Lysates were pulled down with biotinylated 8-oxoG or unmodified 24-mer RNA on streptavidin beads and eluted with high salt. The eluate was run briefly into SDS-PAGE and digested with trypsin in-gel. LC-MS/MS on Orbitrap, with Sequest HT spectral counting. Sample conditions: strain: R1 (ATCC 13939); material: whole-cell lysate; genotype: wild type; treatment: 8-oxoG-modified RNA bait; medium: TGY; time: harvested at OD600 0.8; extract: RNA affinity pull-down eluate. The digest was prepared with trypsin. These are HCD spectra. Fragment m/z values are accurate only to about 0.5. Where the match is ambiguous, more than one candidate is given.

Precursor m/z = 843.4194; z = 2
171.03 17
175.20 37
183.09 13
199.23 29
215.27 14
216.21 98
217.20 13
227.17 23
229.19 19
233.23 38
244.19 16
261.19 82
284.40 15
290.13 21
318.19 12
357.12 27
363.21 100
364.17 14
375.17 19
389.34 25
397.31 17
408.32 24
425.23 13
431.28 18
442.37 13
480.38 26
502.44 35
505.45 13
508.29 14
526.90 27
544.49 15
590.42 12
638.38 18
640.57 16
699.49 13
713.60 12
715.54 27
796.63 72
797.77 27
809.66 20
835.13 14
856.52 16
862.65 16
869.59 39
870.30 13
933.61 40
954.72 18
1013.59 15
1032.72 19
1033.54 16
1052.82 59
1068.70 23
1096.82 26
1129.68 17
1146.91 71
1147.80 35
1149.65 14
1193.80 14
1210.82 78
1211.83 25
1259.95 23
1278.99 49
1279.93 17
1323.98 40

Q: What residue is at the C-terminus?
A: Arginine, R.

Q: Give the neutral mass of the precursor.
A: It comes to 1684.824 Da, via (m/z − 1.00728) × 2.

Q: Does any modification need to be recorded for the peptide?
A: The answer is yes: oxidation on M8.

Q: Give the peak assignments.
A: 363.21 (b3) | 216.21 (b2) | 1210.82 (y10) | 1323.98 (y11) | 933.61 (y8) | 175.20 (y1) | 502.44 (y4) | 199.23 (b2-NH3) | 715.54 (y6) | 389.34 (y3) | 1211.83 (y10 M+1) | 290.13 (y2) | 862.65 (y7) | 364.17 (b3 M+1) | 590.42 (b5)

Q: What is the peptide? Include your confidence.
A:
* TNFINYAM(+15.99)NVIVDR | 0.99

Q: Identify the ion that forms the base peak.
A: Identity of m/z 363.21: b3 - the first 3 residues (TNF), charge 1+.

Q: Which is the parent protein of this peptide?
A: DNA gyrase subunit A (gyrA, Q9RT53), residues 15 to 28.

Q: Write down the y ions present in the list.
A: y1, y2, y3, y4, y6, y7, y8, y10 and y11.